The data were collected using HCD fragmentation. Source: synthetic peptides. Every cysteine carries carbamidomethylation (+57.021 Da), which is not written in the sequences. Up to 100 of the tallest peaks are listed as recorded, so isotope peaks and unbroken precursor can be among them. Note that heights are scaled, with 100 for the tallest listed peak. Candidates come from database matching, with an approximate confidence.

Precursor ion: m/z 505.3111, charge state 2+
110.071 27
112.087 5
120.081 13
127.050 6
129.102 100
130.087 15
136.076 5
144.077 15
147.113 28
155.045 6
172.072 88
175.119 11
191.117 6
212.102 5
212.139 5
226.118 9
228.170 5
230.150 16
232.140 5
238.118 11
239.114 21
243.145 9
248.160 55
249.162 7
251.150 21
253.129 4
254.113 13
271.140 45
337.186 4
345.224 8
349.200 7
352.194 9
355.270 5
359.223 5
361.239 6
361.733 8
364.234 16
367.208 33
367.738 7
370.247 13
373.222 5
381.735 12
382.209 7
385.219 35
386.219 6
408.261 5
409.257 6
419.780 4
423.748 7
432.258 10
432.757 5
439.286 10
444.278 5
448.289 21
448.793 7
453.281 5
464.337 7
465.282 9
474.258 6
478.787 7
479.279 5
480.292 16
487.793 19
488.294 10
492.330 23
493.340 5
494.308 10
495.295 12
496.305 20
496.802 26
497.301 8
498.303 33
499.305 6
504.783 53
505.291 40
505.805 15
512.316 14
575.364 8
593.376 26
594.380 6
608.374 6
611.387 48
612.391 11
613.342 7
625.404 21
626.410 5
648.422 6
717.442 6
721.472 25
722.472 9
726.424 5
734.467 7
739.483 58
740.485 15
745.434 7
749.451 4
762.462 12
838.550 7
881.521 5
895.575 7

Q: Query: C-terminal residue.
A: That is lysine (K).

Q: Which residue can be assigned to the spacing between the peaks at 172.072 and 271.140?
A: The residue mass of valine (V) is 99.068, which matches the gap of 99.068.

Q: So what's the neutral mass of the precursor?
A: The expression (m/z − 1.00728) × 2 evaluates to 1008.608 Da.

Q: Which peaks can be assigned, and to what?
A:
mz,ion
147.113,y1
248.160,y2
385.219,y3
498.303,y4
611.387,y5
739.483,y6
370.247,y6++
838.550,y7
419.780,y7++
895.575,y8
448.289,y8++
172.072,b2
271.140,b3
512.316,b5
625.404,b6
762.462,b7
381.735,b7++
432.258,b8++
129.102,y1-H2O
130.087,y1-NH3
230.150,y2-H2O
367.208,y3-H2O
480.292,y4-H2O
593.376,y5-H2O
721.472,y6-H2O
361.239,y6-H2O++
361.733,y6-NH3++
439.286,y8-H2O++
155.045,b2-NH3
253.129,b3-H2O
254.113,b3-NH3
382.209,b4-NH3
191.117,b4-H2O++
494.308,b5-H2O
495.295,b5-NH3
608.374,b6-NH3
745.434,b7-NH3
373.222,b7-NH3++
423.748,b8-NH3++
144.077,a2
243.145,a3
734.467,a7
496.305,precursor-H2O++
496.802,precursor-NH3++
228.170,int. VK
239.114,int. HT
251.150,int. LH
355.270,int. KIL
364.234,int. ILH
465.282,int. ILHT
492.330,int. KILH
110.071,Imm-H
249.162,y2 iso1
386.219,y3 iso1
432.757,b8++ iso1
448.793,y8++ iso1
497.301,precursor-NH3++ iso1
499.305,y4 iso1
594.380,y5-H2O iso1
612.391,y5 iso1
626.410,b6 iso1
722.472,y6-H2O iso1
740.485,y6 iso1

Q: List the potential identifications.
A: NGVKILHTK (99%)

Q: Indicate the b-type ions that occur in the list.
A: b2, b3, b5, b6, b7 and b8.

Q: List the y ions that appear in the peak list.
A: y1, y2, y3, y4, y5, y6, y7 and y8.

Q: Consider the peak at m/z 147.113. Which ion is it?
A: The peak at m/z 147.113 belongs to y1, i.e. the last residue (K), charge 1+.

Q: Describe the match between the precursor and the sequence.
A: The computed m/z is 505.3113; the error is therefore -0.4 ppm.